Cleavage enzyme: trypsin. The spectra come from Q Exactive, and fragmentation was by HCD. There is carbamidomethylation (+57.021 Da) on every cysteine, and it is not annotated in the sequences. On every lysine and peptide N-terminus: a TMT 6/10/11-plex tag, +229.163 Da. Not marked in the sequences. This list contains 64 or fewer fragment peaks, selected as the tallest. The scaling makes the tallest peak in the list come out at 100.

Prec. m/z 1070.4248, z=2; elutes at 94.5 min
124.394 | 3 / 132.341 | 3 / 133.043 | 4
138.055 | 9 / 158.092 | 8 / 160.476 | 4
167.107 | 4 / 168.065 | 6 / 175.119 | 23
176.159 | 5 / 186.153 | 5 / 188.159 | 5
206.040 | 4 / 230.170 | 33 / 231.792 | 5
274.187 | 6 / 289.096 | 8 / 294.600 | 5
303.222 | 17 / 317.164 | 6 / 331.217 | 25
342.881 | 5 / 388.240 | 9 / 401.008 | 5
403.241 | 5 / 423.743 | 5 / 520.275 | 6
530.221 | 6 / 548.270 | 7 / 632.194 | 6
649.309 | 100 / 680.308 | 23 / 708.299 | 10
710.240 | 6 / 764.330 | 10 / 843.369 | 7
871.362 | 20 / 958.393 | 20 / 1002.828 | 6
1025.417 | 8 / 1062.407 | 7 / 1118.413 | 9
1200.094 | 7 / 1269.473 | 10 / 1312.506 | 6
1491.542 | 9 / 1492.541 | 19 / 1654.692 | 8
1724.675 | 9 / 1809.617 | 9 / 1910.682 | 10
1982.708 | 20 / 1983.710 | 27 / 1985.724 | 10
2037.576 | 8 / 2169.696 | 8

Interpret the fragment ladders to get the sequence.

The precursor appears at m/z 1070.4248 with charge 2+; its neutral mass is 2138.835 Da.

y ladder, starting at 19.018 for water plus a proton, read from the C-terminus:
y1 175.119: +156.101 = R
y2 274.187: +99.068 = V
y(n) 649.309: +375.122 = an unread stretch
y(n) 764.330: +115.021 = D
y(n) 1269.473: +505.143 = an unread stretch
y(n) 1809.617: +540.144 = an unread stretch
From the last y ion up to MH+: 330.23 = T with the terminal +229.16

b ladder, read from the N-terminal end, beginning with a proton (1.007):
b1 331.217: +330.210 = T with the terminal +229.16
b2 388.240: +57.023 = G
b3 548.270: +160.030 = C(+57.02)
b4 708.299: +160.029 = C(+57.02)
b5 871.362: +163.063 = Y
b6 958.393: +87.031 = S
b7 1118.413: +160.020 = C(+57.02)
b(n) 1491.542: +373.129 = an unread stretch

From b 1118.413, y 764.330 and the neutral mass: 258.11 = an unread stretch

Partial sequence: TGCCYSC{258.11}D{375.122}VR.

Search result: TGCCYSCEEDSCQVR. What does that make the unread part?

EE weighs 258.085, for the gap of 258.11.
SC(cam)Q weighs 375.121, for the gap of 375.122.
Its calculated mass is 2138.833 Da, and the precursor gives 2138.835.

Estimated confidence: almost certain, 99%
Interpreted peaks: y1 (175.119), y2 (274.187), y5 (649.309), y6 (764.330), y10 (1269.473), y14 (1809.617), b1 (331.217), b2 (388.240), b3 (548.270), b4 (708.299), b5 (871.362), b6 (958.393), b7 (1118.413), b10 (1491.542), y1-NH3 (158.092), a1 (303.222), a3 (520.275), a4 (680.308), a5 (843.369), int(CQ) (289.096), immonium C(cam) (133.043), whole tag (230.170)